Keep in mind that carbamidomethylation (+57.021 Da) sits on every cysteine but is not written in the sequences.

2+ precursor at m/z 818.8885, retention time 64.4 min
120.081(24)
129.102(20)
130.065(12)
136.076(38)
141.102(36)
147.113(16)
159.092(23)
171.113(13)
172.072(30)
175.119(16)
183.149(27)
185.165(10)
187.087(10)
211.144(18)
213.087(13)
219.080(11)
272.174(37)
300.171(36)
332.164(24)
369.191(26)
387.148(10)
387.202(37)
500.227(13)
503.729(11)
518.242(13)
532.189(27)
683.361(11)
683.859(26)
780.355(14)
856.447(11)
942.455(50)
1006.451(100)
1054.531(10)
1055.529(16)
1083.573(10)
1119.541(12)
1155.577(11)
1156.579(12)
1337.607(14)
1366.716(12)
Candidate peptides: {"LWSMLPEGTM[+15.9949]EQAK": "90%"}
Modified residues: oxidation on M10 | Elemental formula: C71H113N17O23S2 | Calculated mass: 1635.7637 Da | Intensity explained: 58% | Residues whose order the peaks leave open: L1-W2, P6-E7, G8-A13
Fragment annotation:
  1006.451 y9
  942.455 y9-64
  272.174 a2
  387.202 b3
  300.171 b2
  183.149 internal-LP-28
  369.191 b3-18
  332.164 internal-SML
  159.092 Imm-W
  129.102 y1-18
  211.144 internal-LP
  147.113 y1
  780.355 y7
  1337.607 y12
  518.242 b4
  500.227 b4-18
  1119.541 y10
  219.080 internal-SM
  503.729 y9^2

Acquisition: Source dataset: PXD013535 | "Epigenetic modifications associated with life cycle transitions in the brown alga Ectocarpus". Sample from Ectocarpus siliculosus. The sample: strain: Ec32; material: histones from isolated nuclei; extract: acid-extracted histones, SDS-PAGE gel band, protease digest. Protease: trypsin. Which instrument and fragmentation? Q Exactive HF-X and HCD.